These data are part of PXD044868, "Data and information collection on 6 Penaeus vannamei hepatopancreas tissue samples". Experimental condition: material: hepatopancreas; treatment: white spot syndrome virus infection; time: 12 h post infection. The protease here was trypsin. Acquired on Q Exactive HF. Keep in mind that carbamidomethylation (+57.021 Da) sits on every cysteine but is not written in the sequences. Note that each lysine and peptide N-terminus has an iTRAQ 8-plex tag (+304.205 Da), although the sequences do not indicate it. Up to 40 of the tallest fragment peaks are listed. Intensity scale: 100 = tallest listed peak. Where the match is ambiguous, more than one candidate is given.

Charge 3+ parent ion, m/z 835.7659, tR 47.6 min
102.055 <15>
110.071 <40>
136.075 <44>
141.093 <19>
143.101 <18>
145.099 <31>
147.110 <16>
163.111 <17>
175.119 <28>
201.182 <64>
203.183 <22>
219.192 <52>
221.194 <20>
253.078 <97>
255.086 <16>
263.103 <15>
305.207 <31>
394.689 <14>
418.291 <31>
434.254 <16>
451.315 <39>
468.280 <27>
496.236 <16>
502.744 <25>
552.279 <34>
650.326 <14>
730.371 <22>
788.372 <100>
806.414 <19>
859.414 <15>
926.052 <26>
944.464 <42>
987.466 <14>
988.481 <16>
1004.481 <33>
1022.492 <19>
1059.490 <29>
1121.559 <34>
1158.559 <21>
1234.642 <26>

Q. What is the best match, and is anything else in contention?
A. ETDGVESVIIVDGVPCVGAER
Certainty: confident, 99%

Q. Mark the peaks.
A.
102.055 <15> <imm(E)>
110.071 <40> <?>
136.075 <44> <?>
141.093 <19> <?>
143.101 <18> <?>
145.099 <31> <?>
147.110 <16> <?>
163.111 <17> <?>
175.119 <28> <y1>
201.182 <64> <?>
203.183 <22> <?>
219.192 <52> <?>
221.194 <20> <?>
253.078 <97> <?>
255.086 <16> <?>
263.103 <15> <?>
305.207 <31> <?>
394.689 <14> <y7++>
418.291 <31> <?>
434.254 <16> <b1>
451.315 <39> <?>
468.280 <27> <?>
496.236 <16> <?>
502.744 <25> <?>
552.279 <34> <?>
650.326 <14> <b3>
730.371 <22> <?>
788.372 <100> <y7>
806.414 <19> <b5>
859.414 <15> <?>
926.052 <26> <?>
944.464 <42> <y9>
987.466 <14> <?>
988.481 <16> <?>
1004.481 <33> <b7-H2O>
1022.492 <19> <b7>
1059.490 <29> <y10>
1121.559 <34> <b8>
1158.559 <21> <y11>
1234.642 <26> <b9>